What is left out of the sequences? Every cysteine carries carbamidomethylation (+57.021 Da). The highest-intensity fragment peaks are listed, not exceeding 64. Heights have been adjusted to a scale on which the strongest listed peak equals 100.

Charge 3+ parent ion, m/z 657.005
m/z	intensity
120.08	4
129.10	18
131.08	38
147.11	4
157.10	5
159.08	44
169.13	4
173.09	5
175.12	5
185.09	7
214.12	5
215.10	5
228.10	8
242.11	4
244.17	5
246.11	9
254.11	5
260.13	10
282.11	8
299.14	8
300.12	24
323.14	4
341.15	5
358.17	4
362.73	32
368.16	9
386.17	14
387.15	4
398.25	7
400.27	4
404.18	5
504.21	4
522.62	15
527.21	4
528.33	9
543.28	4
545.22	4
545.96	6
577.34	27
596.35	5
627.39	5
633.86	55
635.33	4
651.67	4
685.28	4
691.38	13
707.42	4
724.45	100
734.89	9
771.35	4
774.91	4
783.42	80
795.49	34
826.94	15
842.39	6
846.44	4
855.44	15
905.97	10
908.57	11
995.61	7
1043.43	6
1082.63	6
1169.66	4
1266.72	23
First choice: SATGSPSDPSSSLAPVQRPK
How sure: very high
Other candidates: nothing close
Modifications: none
Theoretical neutral mass: 1967.9912 Da
Share of listed intensity explained: 84%
Bond coverage: 18 of 19
Peak annotations:
724.45 → y6
783.42 → y15^2
633.86 → y12^2
159.08 → b2
131.08 → a2
795.49 → y7
362.73 → y6^2
300.12 → internal PSD
1266.72 → y12
129.10 → y1-18
826.94 → y16^2
855.44 → y17^2
386.17 → b5-18
691.38 → y13^2
908.57 → y8
260.13 → b3
905.97 → y18^2
734.89 → y14^2
246.11 → internal TGS
528.33 → y4
228.10 → internal TGS-18
299.14 → b4-18
282.11 → internal PSD-18
995.61 → y9
185.09 → internal SP
398.25 → y7^2
1043.43 → b12-18
1082.63 → y10
244.17 → y2
404.18 → b5
627.39 → y5
173.09 → internal AT
157.10 → internal SP-28
685.28 → b8-18
1169.66 → y11
543.28 → internal PSSSLA
147.11 → y1
387.15 → internal SPSD
846.44 → y17-18^2
774.91 → y15-17^2
242.11 → b3-18
707.42 → y6-17
400.27 → y3

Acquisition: The sample is from Homo sapiens. The sample: material: bladder tissue; method: LC-MS/MS, Q Exactive HF. Fragment ions were generated by HCD.